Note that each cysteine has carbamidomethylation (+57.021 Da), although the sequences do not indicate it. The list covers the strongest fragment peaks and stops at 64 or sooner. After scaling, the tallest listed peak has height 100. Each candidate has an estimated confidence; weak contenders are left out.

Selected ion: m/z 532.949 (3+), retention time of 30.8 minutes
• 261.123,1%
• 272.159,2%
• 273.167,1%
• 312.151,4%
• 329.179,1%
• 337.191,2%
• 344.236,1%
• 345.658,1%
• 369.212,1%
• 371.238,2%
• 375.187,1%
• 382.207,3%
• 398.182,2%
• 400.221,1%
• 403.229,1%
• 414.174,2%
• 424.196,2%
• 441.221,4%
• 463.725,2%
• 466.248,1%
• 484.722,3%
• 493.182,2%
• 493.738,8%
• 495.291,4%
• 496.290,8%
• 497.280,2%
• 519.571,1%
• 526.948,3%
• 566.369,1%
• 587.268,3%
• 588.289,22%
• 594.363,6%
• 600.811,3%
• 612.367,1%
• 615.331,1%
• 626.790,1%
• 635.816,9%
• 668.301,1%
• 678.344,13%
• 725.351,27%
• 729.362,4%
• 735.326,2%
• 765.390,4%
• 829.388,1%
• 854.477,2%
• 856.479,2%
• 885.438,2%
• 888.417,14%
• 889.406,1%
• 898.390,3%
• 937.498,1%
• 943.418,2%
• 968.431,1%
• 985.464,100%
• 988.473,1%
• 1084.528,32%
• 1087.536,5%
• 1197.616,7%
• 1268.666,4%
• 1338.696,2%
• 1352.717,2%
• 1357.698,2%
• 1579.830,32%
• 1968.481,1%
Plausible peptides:
1. QISALVPYHFHER, 99%
Modifications: none
Chemical formula: C74H109N21O19
Theoretical neutral mass: 1595.8209 Da
Matched intensity: 69%
Cleavages seen: 9 of 12
Cleavage: one end was not made by the enzyme
Identified fragments:
- 261.123: int. PY
- 272.159: int. ISA
- 312.151: b3-NH3
- 329.179: b3
- 382.207: b4-H2O
- 398.182: int. PYH
- 400.221: b4
- 414.174: int. FHE
- 424.196: y3-NH3
- 441.221: y3
- 484.722: y7-NH3 2+
- 495.291: b5-H2O
- 526.948: parent-H2O 3+
- 588.289: y4
- 594.363: b6-H2O
- 612.367: b6
- 678.344: y11 2+
- 725.351: y5
- 854.477: b8-H2O
- 888.417: y6
- 968.431: y7-NH3
- 985.464: y7
- 1084.528: y8
- 1197.616: y9
- 1268.666: y10

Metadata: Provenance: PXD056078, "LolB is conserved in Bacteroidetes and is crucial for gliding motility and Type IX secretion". Organism of origin: Flavobacterium johnsoniae. enzyme=trypsin. The peptides were measured on timsTOF Pro.